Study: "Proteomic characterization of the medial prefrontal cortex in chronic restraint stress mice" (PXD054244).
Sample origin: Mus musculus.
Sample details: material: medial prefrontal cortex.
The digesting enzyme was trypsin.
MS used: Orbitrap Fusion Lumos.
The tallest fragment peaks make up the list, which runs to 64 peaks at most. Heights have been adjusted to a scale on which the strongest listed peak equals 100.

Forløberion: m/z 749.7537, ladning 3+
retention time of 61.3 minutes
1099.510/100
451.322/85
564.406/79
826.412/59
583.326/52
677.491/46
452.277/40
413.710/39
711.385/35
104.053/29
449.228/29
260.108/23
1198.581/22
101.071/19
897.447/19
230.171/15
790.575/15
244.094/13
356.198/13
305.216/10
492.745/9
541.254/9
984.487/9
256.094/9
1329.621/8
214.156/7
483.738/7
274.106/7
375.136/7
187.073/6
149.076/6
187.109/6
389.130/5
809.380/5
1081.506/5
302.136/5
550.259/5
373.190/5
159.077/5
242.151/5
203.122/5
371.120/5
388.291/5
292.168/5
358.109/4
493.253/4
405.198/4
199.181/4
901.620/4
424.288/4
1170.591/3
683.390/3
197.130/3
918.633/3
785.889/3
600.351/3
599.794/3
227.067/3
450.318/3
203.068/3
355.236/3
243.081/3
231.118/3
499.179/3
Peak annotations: 451.322: y1 +K[TMTpro] | 564.406: y2 +L | 677.491: y3 +L | 790.575: y4 +L | 918.633: y5 +Q | 583.326: b2 +[TMTpro]-FM | 711.385: b3 +Q | 826.412: b4 +D | 897.447: b5 +A | 984.487: b6 +S | 1099.510: b7 +D | 1198.581: b8 +V | 1329.621: b9 +M | 809.380: b4-NH3 | 1081.506: b7-H2O | 424.288: a1 | 683.390: a3 | 1170.591: a8 | 159.077: internal AS | 187.073: internal DA | 203.068: internal SD | 203.122: internal VM-CO | 214.156: internal QL-CO | 231.118: internal VM | 242.151: internal QL | 244.094: internal QD | 256.094: internal DAS-H2O | 260.108: internal MQ | 274.106: internal DAS | 302.136: internal SDV | 355.236: internal QLL | 373.190: internal MQL | 375.136: internal MQD | 389.130: internal DASD | 101.071: imm Q | 104.053: imm M | 305.216: intact tag
First choice: [TMTpro]-FMQDASDVMQLLLK[TMTpro], 99%
Chemical formula: C88[13C]14H169N19[15N]4O28S2
Monoisotopic mass: 2246.2300 Da
Error: +4.1 ppm
Matched intensity: 75%
Cleavages seen: 12 of 13
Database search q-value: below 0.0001
Observed mass: 2246.239 Da